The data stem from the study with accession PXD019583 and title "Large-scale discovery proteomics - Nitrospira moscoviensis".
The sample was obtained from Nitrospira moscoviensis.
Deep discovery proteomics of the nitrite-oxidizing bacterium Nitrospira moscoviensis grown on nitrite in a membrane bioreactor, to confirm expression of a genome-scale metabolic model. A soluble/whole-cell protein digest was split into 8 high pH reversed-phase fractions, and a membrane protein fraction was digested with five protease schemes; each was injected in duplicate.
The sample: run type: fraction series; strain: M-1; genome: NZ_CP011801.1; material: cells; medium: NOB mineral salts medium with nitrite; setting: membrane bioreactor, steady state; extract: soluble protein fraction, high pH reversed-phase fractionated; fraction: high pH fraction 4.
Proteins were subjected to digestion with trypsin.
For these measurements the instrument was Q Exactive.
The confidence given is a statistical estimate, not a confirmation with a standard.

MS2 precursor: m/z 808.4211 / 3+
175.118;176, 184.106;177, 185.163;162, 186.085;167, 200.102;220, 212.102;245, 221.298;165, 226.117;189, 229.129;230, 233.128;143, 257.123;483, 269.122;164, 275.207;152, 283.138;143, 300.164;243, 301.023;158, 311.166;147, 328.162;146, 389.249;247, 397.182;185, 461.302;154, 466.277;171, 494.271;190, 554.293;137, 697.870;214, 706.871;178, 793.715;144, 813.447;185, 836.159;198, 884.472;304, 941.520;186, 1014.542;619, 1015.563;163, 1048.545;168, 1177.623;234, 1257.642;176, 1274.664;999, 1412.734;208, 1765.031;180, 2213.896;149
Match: AGAGANTIAATIHPYPTQAEVNKK 90%
Molecular formula: C106H171N31O34
Monoisotopic mass: 2422.2605 Da
Mass error: -7.8 ppm
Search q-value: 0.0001
Precursor neutral mass: 2422.241 Da
Order taken from the database: A1-A3, N6-I8, T11-H13, P16-V21
Matched peaks:
186.085 → internal-AN
200.102 → b3
229.129 → a4
257.123 → b4
275.207 → y2
300.164 → a5
328.162 → b5
389.249 → y3
697.870 → y12-NH3 2+
813.447 → y14 2+
884.472 → y16 2+
1014.542 → y9
1048.545 → y19 2+
1177.623 → y10
1257.642 → y11-NH3
1274.664 → y11